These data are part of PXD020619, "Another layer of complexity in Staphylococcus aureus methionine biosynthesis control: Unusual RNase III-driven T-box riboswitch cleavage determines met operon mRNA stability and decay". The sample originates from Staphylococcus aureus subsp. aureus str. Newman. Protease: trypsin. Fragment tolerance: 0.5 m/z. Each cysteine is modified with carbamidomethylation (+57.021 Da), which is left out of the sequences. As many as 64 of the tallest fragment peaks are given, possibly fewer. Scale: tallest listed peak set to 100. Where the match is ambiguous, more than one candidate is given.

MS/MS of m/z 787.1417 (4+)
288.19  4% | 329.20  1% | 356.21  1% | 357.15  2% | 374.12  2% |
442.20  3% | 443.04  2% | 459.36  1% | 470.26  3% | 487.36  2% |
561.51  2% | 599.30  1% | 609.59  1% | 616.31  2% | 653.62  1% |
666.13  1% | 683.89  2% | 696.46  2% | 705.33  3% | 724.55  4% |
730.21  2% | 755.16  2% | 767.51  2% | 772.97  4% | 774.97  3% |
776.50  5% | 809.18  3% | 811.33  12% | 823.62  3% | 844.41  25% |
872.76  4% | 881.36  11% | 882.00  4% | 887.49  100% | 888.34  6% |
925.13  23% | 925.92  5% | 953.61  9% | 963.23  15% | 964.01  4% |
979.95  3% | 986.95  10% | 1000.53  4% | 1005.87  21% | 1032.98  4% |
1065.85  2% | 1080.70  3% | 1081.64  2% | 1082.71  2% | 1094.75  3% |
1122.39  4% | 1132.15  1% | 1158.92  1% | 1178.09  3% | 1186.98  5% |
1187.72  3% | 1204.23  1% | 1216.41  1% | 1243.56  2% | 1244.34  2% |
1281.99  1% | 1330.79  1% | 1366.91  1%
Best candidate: MGANIEVDEGTATIKPSTLHGAEVYASDLR
Confidence in the match: 99%
Mods: none
Chemical formula: C134H217N37O48S
Calculated monoisotopic mass: 3144.5397 Da
Cleavages seen: 13 of 29
Organism: Staphylococcus aureus
Order not fixed by the main ion series: M1-G2, E9-G10, T11-I14, K15-H20, G21-E23, Y25-D28, L29-R30
Fragment ions: 288.19 y2, 374.12 b4, 470.26 b5-NH3, 487.36 b5, 724.55 y6, 772.97 y22(3+), 811.33 y23(3+), 823.62 y7, 844.41 y24(3+), 872.76 y16(2+), 881.36 y25-H2O(3+), 887.49 y25(3+), 925.13 y26(3+), 953.61 b28(3+), 963.23 y27(3+), 986.95 y28(3+), 1005.87 y29(3+) or y19-H2O(2+), 1065.85 y20(2+), 1080.70 y10, 1081.64 y10 M+1